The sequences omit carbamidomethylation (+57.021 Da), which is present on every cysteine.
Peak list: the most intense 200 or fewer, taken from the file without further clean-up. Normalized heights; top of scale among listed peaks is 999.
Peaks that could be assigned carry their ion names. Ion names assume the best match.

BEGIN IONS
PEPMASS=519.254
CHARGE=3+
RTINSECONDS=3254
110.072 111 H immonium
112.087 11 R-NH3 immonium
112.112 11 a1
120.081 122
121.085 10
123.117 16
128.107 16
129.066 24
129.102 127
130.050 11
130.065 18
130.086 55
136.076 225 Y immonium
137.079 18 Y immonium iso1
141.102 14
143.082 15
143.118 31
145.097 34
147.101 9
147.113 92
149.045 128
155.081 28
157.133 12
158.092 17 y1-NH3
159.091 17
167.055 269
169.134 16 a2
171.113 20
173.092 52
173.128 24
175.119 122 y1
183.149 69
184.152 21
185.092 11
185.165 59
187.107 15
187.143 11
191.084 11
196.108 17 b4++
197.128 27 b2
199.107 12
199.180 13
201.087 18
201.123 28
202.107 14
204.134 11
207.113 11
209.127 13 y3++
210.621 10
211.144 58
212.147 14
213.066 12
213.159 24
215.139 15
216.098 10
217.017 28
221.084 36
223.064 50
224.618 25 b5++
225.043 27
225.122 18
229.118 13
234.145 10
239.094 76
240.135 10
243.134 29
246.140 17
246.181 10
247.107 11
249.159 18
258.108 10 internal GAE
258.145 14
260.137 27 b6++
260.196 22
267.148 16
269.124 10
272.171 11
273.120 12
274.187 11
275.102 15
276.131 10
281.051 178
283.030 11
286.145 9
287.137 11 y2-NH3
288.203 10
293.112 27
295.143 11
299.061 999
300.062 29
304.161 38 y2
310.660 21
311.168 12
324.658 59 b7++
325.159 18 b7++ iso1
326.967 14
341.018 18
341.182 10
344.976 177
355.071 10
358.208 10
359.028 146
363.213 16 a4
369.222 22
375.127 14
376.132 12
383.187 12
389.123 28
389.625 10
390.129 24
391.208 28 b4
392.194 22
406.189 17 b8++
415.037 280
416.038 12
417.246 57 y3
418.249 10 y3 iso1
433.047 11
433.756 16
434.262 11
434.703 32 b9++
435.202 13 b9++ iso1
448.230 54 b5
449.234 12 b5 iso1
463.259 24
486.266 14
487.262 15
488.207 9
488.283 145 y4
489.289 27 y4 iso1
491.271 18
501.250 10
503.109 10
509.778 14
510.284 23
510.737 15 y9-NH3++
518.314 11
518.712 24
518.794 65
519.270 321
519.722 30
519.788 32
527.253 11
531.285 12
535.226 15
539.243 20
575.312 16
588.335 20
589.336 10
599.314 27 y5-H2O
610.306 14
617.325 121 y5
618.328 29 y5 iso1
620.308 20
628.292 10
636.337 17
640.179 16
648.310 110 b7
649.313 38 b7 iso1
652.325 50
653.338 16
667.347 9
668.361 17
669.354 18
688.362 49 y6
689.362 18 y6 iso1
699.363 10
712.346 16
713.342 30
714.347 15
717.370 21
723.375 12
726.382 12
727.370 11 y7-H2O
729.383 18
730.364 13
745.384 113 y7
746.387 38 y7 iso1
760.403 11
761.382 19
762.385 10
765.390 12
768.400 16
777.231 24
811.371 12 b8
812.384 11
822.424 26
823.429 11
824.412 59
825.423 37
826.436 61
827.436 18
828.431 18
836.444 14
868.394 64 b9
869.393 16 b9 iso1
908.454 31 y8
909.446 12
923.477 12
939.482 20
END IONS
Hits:
1. (+26.02)-IGGHGAEYGAEALER (confidence 0.85)
PTMs: an acetaldehyde adduct on the N-terminus; Bond coverage: 12 of 14; Observed mass: 1554.740 Da; Residues the ladder does not order: I1-G2, G3-H4

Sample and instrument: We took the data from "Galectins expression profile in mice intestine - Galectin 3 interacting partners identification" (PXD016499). Biological source: Mus musculus. The peptides result from digestion with trypsin. Spectra were acquired by HCD fragmentation.